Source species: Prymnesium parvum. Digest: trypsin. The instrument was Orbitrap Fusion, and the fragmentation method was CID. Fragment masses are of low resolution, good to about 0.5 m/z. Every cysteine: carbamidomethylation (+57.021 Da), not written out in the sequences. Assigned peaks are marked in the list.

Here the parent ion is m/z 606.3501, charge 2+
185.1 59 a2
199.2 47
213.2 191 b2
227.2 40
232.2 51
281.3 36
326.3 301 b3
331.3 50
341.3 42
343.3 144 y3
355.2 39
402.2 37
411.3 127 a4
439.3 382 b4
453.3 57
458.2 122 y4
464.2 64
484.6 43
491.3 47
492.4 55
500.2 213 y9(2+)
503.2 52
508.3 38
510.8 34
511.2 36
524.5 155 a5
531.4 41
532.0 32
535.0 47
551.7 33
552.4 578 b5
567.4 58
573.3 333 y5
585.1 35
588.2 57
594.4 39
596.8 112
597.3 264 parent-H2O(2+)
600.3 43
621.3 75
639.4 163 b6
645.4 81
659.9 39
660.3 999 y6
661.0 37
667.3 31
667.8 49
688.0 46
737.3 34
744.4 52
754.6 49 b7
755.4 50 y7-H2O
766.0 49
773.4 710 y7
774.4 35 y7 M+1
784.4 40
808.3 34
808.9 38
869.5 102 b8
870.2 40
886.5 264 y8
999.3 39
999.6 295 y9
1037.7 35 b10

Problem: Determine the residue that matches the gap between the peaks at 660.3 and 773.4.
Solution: Here the gap is 113.1, a match for leucine or isoleucine (L/I) with its residue mass of 113.1.

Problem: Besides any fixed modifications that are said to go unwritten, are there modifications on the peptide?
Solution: No modifications to list.

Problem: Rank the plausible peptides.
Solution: LVLLLSDDPAR
Match probability: 0.99

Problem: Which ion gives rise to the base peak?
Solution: m/z 660.3 = y6; the last 6 residues (SDDPAR), charge 1+.

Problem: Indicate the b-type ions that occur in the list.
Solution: b2, b3, b4, b5, b6, b7, b8 and b10.

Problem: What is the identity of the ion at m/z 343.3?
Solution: The peak at m/z 343.3 is assigned to y3, which represents the last 3 residues (PAR), charge 1+.

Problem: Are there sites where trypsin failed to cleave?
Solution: There are none.